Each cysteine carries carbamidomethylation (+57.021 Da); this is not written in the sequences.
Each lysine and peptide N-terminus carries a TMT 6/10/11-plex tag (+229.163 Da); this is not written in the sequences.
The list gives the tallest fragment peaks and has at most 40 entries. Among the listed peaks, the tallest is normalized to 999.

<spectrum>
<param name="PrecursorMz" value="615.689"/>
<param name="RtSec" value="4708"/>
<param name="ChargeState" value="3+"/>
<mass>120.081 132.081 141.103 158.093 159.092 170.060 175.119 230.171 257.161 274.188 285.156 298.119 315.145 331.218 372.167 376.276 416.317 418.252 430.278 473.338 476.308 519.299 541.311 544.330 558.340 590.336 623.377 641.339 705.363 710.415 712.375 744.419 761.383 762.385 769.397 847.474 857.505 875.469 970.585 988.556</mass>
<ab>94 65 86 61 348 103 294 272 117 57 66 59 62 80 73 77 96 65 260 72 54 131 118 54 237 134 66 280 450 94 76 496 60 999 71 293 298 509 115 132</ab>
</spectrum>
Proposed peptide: TSTADGLLLWQGVVR (prob. 0.99)
Mods: only the fixed ones; Calculated monoisotopic mass: 1844.0359 Da; Share of listed intensity explained: 80%; Bond coverage: 13 of 14; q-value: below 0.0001; Measured neutral mass: 1844.045 Da; Stretches of unproven order: G12-V13
Labelled peaks: b6 762.385, b7 875.469, y6 744.419, b5 705.363, W immonium 159.092, y7 857.505, y1 175.119, a7 847.474, whole tag 230.171, y4 430.278, y5 558.340, b4 590.336, b8 988.556, b3 519.299, y5-NH3 541.311, y2-NH3 257.161, y8 970.585, b1 331.218, WQG internal 372.167, QGV internal 285.156, b2 418.252, WQ internal 315.145, y1-NH3 158.093, y2 274.188

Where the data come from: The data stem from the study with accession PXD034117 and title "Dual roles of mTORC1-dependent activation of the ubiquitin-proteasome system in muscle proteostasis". Derived from Mus musculus. Enzymatic digestion was performed using trypsin. The instrument was Q Exactive HF.